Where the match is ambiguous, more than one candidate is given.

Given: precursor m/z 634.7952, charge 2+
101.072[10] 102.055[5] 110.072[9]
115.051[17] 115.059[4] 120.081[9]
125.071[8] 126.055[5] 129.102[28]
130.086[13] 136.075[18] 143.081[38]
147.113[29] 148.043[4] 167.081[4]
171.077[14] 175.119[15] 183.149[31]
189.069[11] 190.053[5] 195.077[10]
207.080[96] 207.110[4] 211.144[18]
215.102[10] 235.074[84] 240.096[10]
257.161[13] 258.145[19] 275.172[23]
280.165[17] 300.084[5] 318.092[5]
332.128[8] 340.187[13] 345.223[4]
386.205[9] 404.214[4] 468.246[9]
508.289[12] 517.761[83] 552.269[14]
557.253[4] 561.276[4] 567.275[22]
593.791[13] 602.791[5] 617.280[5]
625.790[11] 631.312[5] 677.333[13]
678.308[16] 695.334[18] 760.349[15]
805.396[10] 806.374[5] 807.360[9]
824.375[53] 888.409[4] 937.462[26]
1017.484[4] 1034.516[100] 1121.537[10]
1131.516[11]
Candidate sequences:
1. M(+15.99)SPLEQYEQK, 99%
Modified residues: oxidation on M1
Chemical formula: C54H85N13O20S
Calculated mass: 1267.5755 Da
Mass error: +0.3 ppm
Intensity explained: 76%
Observed mass: 1267.576 Da
Order not shown by the fragments: none
Annotation:
101.072[10][immonium Q] 102.055[5][immonium E] 110.072[9][n/a]
115.051[17][n/a] 115.059[4][n/a] 120.081[9][n/a]
125.071[8][n/a] 126.055[5][n/a] 129.102[28][y1-H2O]
130.086[13][y1-NH3] 136.075[18][immonium Y] 143.081[38][n/a]
147.113[29][y1] 148.043[4][n/a] 167.081[4][n/a]
171.077[14][b2-CH4SO] 175.119[15][n/a] 183.149[31][PL-CO internal]
189.069[11][n/a] 190.053[5][n/a] 195.077[10][n/a]
207.080[96][a2] 207.110[4][n/a] 211.144[18][PL internal]
215.102[10][n/a] 235.074[84][b2] 240.096[10][n/a]
257.161[13][y2-H2O] 258.145[19][y2-NH3] 275.172[23][y2]
280.165[17][n/a] 300.084[5][n/a] 318.092[5][n/a]
332.128[8][b3] 340.187[13][PLE internal] 345.223[4][n/a]
386.205[9][y3-H2O] 404.214[4][y3] 468.246[9][PLEQ internal]
508.289[12][n/a] 517.761[83][y8++] 552.269[14][y9-H2O++]
557.253[4][n/a] 561.276[4][y9++] 567.275[22][y4]
593.791[13][n/a] 602.791[5][prec-CH4SO++] 617.280[5][n/a]
625.790[11][prec-H2O++] 631.312[5][PLEQY internal] 677.333[13][n/a]
678.308[16][y5-NH3] 695.334[18][y5] 760.349[15][PLEQYE internal]
805.396[10][n/a] 806.374[5][y6-H2O] 807.360[9][y6-NH3]
824.375[53][y6] 888.409[4][n/a] 937.462[26][y7]
1017.484[4][y8-NH3] 1034.516[100][y8] 1121.537[10][y9]
1131.516[11][n/a]

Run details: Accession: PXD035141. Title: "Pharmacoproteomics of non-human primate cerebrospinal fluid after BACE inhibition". Biological source: Macaca mulatta. Conditions of this sample: material: cerebrospinal fluid. Digest: trypsin. Acquisition details: instrument Q Exactive, fragmentation HCD.